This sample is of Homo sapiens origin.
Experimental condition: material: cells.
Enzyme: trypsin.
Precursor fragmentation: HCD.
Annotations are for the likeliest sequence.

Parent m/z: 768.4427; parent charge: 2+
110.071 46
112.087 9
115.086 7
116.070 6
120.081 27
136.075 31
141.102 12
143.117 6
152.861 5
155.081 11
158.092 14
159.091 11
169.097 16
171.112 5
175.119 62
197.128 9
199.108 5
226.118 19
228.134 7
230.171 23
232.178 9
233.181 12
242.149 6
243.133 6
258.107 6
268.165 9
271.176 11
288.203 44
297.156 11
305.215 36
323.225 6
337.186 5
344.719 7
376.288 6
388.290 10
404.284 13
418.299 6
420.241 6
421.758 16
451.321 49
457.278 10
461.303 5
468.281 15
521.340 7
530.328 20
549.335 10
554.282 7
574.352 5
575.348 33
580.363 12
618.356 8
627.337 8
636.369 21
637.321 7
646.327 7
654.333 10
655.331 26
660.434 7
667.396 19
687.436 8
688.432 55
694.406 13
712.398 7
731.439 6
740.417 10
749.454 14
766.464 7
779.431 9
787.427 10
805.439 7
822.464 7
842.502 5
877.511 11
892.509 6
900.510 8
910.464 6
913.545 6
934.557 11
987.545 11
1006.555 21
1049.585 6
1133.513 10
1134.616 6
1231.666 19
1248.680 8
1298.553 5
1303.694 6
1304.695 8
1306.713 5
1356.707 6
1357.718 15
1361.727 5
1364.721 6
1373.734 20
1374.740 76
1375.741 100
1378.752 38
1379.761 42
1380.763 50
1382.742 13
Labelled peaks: {"175.119": "y1", "288.203": "y2", "530.328": "y4", "787.427": "y6", "900.510": "y7", "987.545": "y8", "1134.616": "y9", "549.335": "b2", "636.369": "b3", "749.454": "b4", "877.511": "b5", "1006.555": "b6", "1248.680": "b8", "158.092": "y1-NH3", "271.176": "y2-NH3", "618.356": "b3-H2O", "731.439": "b4-H2O", "1231.666": "b8-NH3", "521.340": "a2", "112.087": "imm(R-NH3)", "120.081": "imm(F)", "305.215": "cleaved tag"}
Candidate peptides:
* (tmtpro)-PFSIQELELR (99%)
Mods: a TMTpro tag on the N-terminus | Molecular formula: C64[13C]7H115N15[15N]2O20 | Monoisotopic mass: 1534.8680 Da | Matched intensity: 25% | Bond coverage: 8 of 9 | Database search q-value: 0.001 | Protein: Nuclear receptor corepressor 2 (NCOR2, Q9Y618) | Location: 2027-2036 | Taxon: Homo sapiens | Order taken from the database: L7-E8